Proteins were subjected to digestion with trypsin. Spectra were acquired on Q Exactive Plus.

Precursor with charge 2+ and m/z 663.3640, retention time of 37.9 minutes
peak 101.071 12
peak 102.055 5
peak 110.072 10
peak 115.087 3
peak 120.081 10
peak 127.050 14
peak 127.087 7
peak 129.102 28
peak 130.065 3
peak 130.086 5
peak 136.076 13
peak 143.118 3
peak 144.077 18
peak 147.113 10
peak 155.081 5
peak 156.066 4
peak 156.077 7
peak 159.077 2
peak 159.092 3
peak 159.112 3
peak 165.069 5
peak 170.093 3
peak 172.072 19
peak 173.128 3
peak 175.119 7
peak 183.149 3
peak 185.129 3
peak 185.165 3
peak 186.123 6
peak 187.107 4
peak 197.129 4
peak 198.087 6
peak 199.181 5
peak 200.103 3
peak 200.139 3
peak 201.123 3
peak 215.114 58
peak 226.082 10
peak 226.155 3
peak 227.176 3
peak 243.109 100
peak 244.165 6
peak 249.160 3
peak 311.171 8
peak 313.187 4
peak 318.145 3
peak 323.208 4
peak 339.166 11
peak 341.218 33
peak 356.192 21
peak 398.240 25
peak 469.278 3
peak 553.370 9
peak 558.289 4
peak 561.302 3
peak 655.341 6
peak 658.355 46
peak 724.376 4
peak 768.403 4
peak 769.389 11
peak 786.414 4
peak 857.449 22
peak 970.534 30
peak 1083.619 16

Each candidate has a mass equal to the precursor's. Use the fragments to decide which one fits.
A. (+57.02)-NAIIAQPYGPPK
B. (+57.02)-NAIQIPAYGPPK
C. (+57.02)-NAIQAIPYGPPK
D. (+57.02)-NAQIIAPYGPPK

Which one? A, (+57.02)-NAIIAQPYGPPK. How many b and y ions does each candidate match? 14 for A, 10 for B, 11 for C and 9 for D.

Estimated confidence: fairly confident, 85%
Fragment annotation:
ion	m/z
Q immonium	101.071
int. GP-CO	127.087
y1-H2O	129.102
y1-NH3	130.086
Y immonium	136.076
a1	144.077
y1	147.113
int. GP	155.081
b1	172.072
int. AI	185.129
int. II-CO	199.181
int. AQ	200.103
a2	215.114
b2-NH3	226.082
y2-H2O	226.155
int. II	227.176
b2	243.109
y2	244.165
int. IAQ	313.187
int. PYG	318.145
y3-H2O	323.208
b3-NH3	339.166
y3	341.218
b3	356.192
y4	398.240
b4	469.278
y5	561.302
y6	658.355
y7-NH3	769.389
y7	786.414
y8	857.449
y9	970.534
y10	1083.619